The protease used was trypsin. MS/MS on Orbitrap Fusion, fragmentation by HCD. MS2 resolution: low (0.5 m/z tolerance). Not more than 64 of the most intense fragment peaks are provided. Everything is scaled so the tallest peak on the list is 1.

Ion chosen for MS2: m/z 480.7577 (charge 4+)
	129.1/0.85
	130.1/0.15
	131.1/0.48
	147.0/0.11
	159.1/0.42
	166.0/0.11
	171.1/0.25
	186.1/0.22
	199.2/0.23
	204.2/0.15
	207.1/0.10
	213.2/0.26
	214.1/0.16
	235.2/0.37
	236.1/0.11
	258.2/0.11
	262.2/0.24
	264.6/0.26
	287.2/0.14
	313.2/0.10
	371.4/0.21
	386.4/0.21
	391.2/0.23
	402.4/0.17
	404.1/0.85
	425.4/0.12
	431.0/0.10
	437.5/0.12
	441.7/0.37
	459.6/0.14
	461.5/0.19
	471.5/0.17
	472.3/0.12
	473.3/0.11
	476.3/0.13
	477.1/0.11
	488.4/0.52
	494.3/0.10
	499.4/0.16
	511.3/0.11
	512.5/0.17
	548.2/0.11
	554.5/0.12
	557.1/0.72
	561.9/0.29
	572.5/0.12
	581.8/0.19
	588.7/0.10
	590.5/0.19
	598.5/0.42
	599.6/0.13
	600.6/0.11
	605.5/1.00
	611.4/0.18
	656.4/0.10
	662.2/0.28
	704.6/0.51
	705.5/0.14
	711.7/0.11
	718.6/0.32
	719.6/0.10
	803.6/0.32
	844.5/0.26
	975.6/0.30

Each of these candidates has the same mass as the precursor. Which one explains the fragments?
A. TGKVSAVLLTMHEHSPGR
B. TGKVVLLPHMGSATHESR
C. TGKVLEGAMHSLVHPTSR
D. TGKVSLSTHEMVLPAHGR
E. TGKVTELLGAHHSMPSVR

Candidate B.

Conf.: high, 99%
Peak annotations: y2 at 262.2, y3 at 391.2, y4^2+ at 264.6, y8 at 844.5, y9 at 975.6, y9^2+ at 488.4, y10^2+ at 557.1, y11^2+ at 605.5, y11^3+ at 404.1, y12^2+ at 662.2, y12^3+ at 441.7, y13^2+ at 718.6, b2 at 159.1, b3 at 287.2, b4 at 386.4, b6 at 598.5, y4-NH3 at 511.3, a2 at 131.1, b6 isotope at 599.6